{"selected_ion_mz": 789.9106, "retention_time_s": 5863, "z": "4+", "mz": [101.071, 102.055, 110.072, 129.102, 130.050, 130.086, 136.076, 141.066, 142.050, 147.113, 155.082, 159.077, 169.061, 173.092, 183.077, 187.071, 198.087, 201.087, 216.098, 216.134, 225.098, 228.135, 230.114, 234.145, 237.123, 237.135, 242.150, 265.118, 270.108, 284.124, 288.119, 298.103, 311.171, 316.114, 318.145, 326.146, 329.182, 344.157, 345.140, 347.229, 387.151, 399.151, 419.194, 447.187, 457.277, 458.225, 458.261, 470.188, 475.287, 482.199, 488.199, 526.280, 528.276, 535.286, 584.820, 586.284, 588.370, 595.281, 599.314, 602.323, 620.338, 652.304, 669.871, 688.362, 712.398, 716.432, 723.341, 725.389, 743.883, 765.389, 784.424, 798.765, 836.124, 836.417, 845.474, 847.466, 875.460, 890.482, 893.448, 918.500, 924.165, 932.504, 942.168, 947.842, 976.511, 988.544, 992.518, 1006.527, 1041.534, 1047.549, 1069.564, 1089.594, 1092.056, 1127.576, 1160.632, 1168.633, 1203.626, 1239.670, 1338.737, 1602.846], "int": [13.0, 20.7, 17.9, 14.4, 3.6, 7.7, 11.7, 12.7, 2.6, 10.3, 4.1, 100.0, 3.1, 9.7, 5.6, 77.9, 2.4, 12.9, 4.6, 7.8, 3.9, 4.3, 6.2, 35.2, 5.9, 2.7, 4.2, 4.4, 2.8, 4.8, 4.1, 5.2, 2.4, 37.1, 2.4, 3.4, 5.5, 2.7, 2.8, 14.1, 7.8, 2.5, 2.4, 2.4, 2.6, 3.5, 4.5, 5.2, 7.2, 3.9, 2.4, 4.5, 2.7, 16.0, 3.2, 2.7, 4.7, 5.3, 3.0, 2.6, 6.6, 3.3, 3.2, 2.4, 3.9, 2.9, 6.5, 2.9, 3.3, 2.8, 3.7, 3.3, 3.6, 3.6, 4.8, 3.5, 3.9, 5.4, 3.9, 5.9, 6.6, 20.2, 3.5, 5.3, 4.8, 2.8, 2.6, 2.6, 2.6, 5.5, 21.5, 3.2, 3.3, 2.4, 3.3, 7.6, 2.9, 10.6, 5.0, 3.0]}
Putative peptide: DAEATYLARIEELNTQVAVHSEQIQISK, probability 99%
Mods: none | Chemical formula: C136H222N38O48 | Share of listed intensity explained: 82% | Protein match: Keratin, type I cytoskeletal 19 (Krt19, P19001) | Location: 269-296 | Measured neutral mass: 3155.613 Da | Order taken from the database: D1-A2, L7-N14, T15-Q16
Matched peaks:
  101.071 Q immonium
  102.055 E immonium
  110.072 H immonium
  129.102 y1-18
  130.086 y1-17
  136.076 Y immonium
  147.113 y1
  155.082 int(AT-18)
  159.077 a2
  169.061 b2-18
  173.092 int(AT)
  183.077 int(AE-18)
  187.071 b2
  198.087 int(NT-18)
  201.087 int(AE)
  216.098 int(NT)
  216.134 y2-18
  225.098 int(HS)
  228.135 int(LN)
  230.114 int(TQ)
  234.145 y2
  237.123 int(TY-28)
  237.135 int(VH)
  242.150 int(QI)
  265.118 int(TY)
  288.119 a3
  298.103 b3-18
  311.171 int(LNT-18)
  316.114 b3
  326.146 int(NTQ-18)
  329.182 int(LNT)
  344.157 int(NTQ)
  345.140 int(SEQ)
  347.229 y3
  387.151 b4
  457.277 y4-18
  458.225 int(ELNT)
  458.261 y4-17
  470.188 b5-18
  475.287 y4
  482.199 int(HSEQ)
  488.199 b5
  526.280 y9-18^2
  528.276 int(RIEE)
  535.286 y9^2
  584.820 y10^2
  588.370 y5
  620.338 y11^2
  669.871 y12^2
  716.432 y6
  725.389 y13-17^2
  784.424 y14^2
  836.124 y22^3
  845.474 y7
  890.482 y23^3
  924.165 y24^3
  932.504 y8
  947.842 y25^3
  1069.564 y9
  1168.633 y10
  1239.670 y11
  1338.737 y12

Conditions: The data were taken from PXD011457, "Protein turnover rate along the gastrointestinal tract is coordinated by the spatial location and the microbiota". The sample under study is from Mus musculus. The sample: fraction: SAX fraction pH 3. Cleavage enzyme: trypsin. Fragmentation type: HCD.